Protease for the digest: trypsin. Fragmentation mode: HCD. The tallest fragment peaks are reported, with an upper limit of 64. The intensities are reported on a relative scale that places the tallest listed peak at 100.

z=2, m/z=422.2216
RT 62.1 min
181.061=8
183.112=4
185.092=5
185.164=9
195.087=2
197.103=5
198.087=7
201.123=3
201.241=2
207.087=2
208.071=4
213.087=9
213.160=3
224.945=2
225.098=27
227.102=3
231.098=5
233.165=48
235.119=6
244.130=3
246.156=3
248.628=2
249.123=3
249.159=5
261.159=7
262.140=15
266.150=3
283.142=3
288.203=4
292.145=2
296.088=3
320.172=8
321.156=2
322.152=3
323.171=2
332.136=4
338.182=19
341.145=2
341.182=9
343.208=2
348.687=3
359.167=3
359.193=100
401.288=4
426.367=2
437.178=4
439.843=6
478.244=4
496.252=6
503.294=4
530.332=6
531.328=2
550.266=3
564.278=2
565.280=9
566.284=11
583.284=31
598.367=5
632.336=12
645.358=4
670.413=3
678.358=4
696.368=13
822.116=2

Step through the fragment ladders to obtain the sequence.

The precursor appears at m/z 422.2216 with charge 2+; its neutral mass is 842.429 Da.

Series: y; read from: C-terminus; start: water plus a proton (19.018):
y2 262.140: +243.122 = a gap (could be D + K, or R + S, in either order)
y3 359.193: +97.053 = P
y4 496.252: +137.059 = H
y5 583.284: +87.032 = S
y6 696.368: +113.084 = L/I
From the final y ion to the whole peptide (MH+): 147.07 = F

Combined: FLSHP<243.122>. These steps give only the mass of each gap. L stands for leucine or isoleucine, which have the same mass.

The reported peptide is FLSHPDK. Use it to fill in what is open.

- DK: calculated 243.122, observed 243.122
The whole peptide comes to 842.429 Da, against 842.429 measured.

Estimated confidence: 98%
Explained peaks: 183.11 [int(LS-H2O)]; 185.09 [int(PD-CO)]; 197.10 [int(SH-CO)]; 201.12 [int(LS)]; 207.09 [int(SH-H2O)]; 213.09 [int(PD)]; 225.10 [int(SH)]; 233.17 [a2]; 235.12 [int(HP)]; 244.13 [y2-H2O]; 248.63 [y4²⁺]; 261.16 [b2]; 262.14 [y2]; 283.14 [y5-H2O²⁺]; 292.15 [y5²⁺]; 320.17 [int(LSH-H2O)]; 322.15 [int(SHP)]; 338.18 [int(LSH)]; 341.18 [y3-H2O]; 348.69 [y6²⁺]; 359.19 [y3]; 437.18 [int(SHPD)]; 478.24 [y4-H2O]; 496.25 [y4]; 583.28 [y5]; 678.36 [y6-H2O]; 696.37 [y6]